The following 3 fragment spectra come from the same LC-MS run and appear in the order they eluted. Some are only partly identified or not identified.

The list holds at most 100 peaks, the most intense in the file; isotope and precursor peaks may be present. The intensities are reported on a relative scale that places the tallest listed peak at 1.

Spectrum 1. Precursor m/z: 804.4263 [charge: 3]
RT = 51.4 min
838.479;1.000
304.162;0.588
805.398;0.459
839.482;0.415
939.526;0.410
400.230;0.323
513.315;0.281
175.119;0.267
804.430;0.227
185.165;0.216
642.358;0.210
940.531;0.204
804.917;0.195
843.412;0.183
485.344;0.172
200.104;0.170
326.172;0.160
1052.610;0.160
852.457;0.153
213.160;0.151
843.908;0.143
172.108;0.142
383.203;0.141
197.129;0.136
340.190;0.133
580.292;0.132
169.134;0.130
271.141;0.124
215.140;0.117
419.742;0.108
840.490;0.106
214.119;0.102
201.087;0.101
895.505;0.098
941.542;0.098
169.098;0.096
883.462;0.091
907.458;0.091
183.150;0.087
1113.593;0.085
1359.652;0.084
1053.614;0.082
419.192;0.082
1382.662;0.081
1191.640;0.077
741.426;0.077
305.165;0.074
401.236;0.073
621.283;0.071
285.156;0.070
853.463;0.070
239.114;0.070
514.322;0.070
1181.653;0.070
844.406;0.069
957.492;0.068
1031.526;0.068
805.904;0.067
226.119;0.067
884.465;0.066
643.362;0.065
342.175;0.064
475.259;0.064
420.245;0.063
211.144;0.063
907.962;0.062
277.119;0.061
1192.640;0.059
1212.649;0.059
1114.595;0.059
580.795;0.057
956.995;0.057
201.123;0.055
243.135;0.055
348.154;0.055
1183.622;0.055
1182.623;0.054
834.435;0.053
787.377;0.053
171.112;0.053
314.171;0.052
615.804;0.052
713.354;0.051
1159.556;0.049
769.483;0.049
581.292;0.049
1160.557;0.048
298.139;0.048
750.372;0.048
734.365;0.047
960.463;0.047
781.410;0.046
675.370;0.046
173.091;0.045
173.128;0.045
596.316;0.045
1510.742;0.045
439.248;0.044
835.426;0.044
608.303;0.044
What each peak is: 175.119 = y1 +R | 400.230 = y3 +PQ | 513.315 = y4 +I | 642.358 = y5 +E | 741.426 = y6 +V | 838.479 = y7 +P | 419.742 = y7²⁺ | 939.526 = y8 +T | 1052.610 = y9 +I | 1181.653 = y10 +E | 214.119 = b3 +AAA | 285.156 = b4 +A | 713.354 = b7 +QK(+58.01)N | 883.462 = b9 +GL | 580.292 = b11²⁺ +FE | 615.804 = b12²⁺ +A | 1359.652 = b13 +E | 383.203 = y3-NH3 | 271.141 = int. AAQ | 314.171 = int. AEI | 326.172 = int. PVE | 342.175 = int. AAAQ | 348.154 = int. FEA | 401.236 = y3 iso1 | 420.245 = y7²⁺ iso1 | 514.322 = y4 iso1 | 580.795 = b11²⁺ iso1 | 581.292 = b11²⁺ iso2 | 643.362 = y5 iso1 | 839.482 = y7 iso1 | 840.490 = y7 iso2 | 884.465 = b9 iso1 | 940.531 = y8 iso1 | 941.542 = y8 iso2 | 1053.614 = y9 iso1
Sequence: AAAAQK(+58.01)NGLFEAEITPVEIPQR
Probability: 0.50
Competing matches: AAAAQK(+58.01)NGIFEAEITPVEIPQR (prob. 0.20); other (prob. 0.30)
The I/L forms fit the peaks equally well.
Neutral mass: 2410.257 Da

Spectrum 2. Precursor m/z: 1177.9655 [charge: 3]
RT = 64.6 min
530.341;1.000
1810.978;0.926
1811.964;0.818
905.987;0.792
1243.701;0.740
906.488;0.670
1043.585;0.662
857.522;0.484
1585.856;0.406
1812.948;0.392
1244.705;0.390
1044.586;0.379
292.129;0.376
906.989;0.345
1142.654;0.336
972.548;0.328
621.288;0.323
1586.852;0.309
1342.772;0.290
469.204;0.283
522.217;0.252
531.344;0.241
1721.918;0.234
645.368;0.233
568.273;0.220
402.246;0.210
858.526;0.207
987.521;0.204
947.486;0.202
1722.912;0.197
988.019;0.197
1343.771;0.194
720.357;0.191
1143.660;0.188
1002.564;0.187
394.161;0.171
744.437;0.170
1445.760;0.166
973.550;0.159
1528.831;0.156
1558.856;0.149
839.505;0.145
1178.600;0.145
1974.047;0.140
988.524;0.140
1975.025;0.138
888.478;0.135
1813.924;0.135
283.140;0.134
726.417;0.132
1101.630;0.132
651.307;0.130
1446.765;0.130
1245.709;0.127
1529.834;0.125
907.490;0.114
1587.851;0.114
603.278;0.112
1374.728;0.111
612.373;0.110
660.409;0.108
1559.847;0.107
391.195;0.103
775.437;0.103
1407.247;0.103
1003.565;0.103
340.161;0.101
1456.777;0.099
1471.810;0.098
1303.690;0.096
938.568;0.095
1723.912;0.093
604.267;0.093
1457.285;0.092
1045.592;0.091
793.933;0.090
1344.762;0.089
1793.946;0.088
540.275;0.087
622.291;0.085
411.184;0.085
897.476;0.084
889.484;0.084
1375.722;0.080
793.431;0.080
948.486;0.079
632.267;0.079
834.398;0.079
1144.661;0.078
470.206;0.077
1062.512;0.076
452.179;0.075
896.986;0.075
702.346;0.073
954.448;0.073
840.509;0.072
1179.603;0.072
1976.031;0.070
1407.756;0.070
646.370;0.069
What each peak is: 402.246 = y4 | 645.368 = y6 +GK(+58.01) | 744.437 = y7 +V | 857.522 = y8 +L | 972.548 = y9 +D | 1043.585 = y10 +A | 1142.654 = y11 +V | 1243.701 = y12 +T | 1342.772 = y13 +V | 1471.810 = y14 +E | 1528.831 = y15 +G | 1585.856 = y16 +G | 793.431 = y16²⁺ | 1810.978 = y18 +PQ | 905.987 = y18²⁺ | 1974.047 = y19 +Y | 987.521 = y19²⁺ | 394.161 = b3 +TEY | 522.217 = b4 +Q | 621.288 = b5 +V | 720.357 = b6 +V | 834.398 = b7 +N | 947.486 = b8 +L | 1062.512 = b9 +D | 1303.690 = b11 +KL | 1374.728 = b12 +A | 1445.760 = b13 +A | 1558.856 = b14 +L | 1721.918 = b15 +Y | 1793.946 = y18-NH3 | 896.986 = y18-H2O²⁺ | 897.476 = y18-NH3²⁺ | 603.278 = b5-H2O | 604.267 = b5-NH3 | 702.346 = b6-H2O | 283.140 = int. PQG | 292.129 = int. YQ | 340.161 = int. PQGG | 391.195 = int. YQV | 469.204 = int. PQGGE | 568.273 = int. PQGGEV | 470.206 = int. PQGGE iso1 | 622.291 = b5 iso1 | 646.370 = y6 iso1 | 793.933 = y16²⁺ iso1 | 858.526 = y8 iso1 | 906.488 = y18²⁺ iso1 | 906.989 = y18²⁺ iso2 | 907.490 = y18²⁺ iso3 | 948.486 = b8 iso1 | 973.550 = y9 iso1 | 988.019 = y19²⁺ iso1 | 988.524 = y19²⁺ iso2 | 1044.586 = y10 iso1 | 1045.592 = y10 iso2 | 1143.660 = y11 iso1 | 1144.661 = y11 iso2 | 1244.705 = y12 iso1 | 1245.709 = y12 iso2 | 1343.771 = y13 iso1 | 1375.722 = b12 iso1 | 1446.765 = b13 iso1 | 1529.834 = y15 iso1 | 1559.847 = b14 iso1 | 1586.852 = y16 iso1 | 1587.851 = y16 iso2 | 1722.912 = b15 iso1 | 1723.912 = b15 iso2
Sequence: TEYQVVNLDKLAALYPQGGEVTVADLVGK(+58.01)GAVR
Probability: 0.70
Competing matches: other (prob. 0.30)
Neutral mass: 3530.875 Da

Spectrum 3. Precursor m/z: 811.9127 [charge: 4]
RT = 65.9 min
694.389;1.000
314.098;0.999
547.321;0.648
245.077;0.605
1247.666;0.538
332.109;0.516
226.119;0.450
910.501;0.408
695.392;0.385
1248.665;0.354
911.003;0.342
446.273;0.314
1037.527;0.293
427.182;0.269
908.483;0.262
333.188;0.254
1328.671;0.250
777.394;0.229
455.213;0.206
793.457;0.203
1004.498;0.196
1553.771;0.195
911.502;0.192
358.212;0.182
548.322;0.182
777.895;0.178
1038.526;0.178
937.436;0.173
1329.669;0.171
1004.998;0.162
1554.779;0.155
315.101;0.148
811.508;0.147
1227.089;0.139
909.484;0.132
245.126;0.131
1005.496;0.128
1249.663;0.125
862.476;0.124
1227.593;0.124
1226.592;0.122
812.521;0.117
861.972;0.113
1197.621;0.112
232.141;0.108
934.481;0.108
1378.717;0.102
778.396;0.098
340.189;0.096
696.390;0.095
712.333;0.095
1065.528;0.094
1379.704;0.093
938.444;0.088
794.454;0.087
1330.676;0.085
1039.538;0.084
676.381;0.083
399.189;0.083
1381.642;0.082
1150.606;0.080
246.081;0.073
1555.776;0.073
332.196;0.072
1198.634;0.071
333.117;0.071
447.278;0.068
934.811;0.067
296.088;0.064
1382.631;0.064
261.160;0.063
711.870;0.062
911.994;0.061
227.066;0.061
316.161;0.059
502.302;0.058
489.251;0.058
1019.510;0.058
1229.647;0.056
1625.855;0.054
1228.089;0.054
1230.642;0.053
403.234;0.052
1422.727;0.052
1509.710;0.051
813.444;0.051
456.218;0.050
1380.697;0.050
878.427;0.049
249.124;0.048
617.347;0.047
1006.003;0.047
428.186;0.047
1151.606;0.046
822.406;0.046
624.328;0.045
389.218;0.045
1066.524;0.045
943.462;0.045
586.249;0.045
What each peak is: 232.141 = y2 +GR | 333.188 = y3 +T | 446.273 = y4 +I | 547.321 = y5 +T | 694.389 = y6 +F | 793.457 = y7 +V | 908.483 = y8 +D | 1037.527 = y9 +E | 1150.606 = y10 +I | 1247.666 = y11 +P | 1378.717 = y12 +M | 245.077 = b2 +DE | 332.109 = b3 +S | 1509.710 = b13 | 1226.592 = b21²⁺ | 316.161 = y3-NH3 | 676.381 = y6-H2O | 1019.510 = y9-H2O | 1229.647 = y11-H2O | 227.066 = b2-H2O | 314.098 = b3-H2O | 427.182 = b4-H2O | 226.119 = int. PQ | 245.126 = int. PF | 249.124 = int. FT | 261.160 = int. FL | 340.189 = int. PIE | 358.212 = int. PFL | 455.213 = int. PIED | 489.251 = int. PFLM | 246.081 = b2 iso1 | 315.101 = b3-H2O iso1 | 428.186 = b4-H2O iso1 | 447.278 = y4 iso1 | 456.218 = int. PIED iso1 | 548.322 = y5 iso1 | 695.392 = y6 iso1 | 696.390 = y6 iso2 | 794.454 = y7 iso1 | 909.484 = y8 iso1 | 1038.526 = y9 iso1 | 1039.538 = y9 iso2 | 1151.606 = y10 iso1 | 1227.089 = b21²⁺ iso1 | 1227.593 = b21²⁺ iso2 | 1228.089 = b21²⁺ iso3 | 1230.642 = y11-H2O iso1 | 1248.665 = y11 iso1 | 1249.663 = y11 iso2
Sequence: DESIPQPERDVDKPFLMPIEDVFTITGR
Probability: 0.99
Molecular formula: C144H226N36O47S
Monoisotopic mass: 3243.6122 Da
Explained intensity: 65%
From protein: Elongation factor Tu (tuf, A0ABY6ICY7)
Taxon: Streptomyces peucetius
Neutral mass: 3243.622 Da
Peptide ends: one end was not made by the enzyme
Residues whose order the peaks leave open: D1-E2, I4-K13, P14-L16, G27-R28

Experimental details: Derived from Streptomyces peucetius subsp. caesius. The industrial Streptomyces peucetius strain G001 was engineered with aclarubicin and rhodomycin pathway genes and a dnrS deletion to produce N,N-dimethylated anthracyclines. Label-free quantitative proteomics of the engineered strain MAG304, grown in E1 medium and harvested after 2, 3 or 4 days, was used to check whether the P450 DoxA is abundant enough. The digesting enzyme was trypsin. Measured on Q Exactive HF (HCD).